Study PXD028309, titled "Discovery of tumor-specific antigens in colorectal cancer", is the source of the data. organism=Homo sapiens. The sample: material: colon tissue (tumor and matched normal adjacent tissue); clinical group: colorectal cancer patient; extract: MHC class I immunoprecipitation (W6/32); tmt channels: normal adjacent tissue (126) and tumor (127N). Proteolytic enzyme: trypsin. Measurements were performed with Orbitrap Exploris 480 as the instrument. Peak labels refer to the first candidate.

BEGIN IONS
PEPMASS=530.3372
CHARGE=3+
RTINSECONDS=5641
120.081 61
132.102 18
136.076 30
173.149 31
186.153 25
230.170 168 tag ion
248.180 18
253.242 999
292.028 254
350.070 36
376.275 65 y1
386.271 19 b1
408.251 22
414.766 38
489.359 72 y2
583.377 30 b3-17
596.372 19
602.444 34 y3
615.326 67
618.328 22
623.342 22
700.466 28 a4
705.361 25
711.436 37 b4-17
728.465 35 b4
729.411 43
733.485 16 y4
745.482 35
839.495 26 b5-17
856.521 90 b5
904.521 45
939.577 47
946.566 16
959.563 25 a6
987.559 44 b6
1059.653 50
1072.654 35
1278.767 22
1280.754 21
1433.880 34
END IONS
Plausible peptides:
  [+229.1629]-RTLQQMLLK[+229.1629] | secure
PTMs: a TMT 6/10/11-plex tag on the N-terminus and a TMT 6/10/11-plex tag on K9; Molecular formula: C65[13C]8H131N17[15N]2O17S; Calculated monoisotopic mass: 1587.9900 Da; Error: -0.2 ppm; Organism: Homo sapiens; Observed mass: 1587.990 Da; Specificity: one end was not made by the enzyme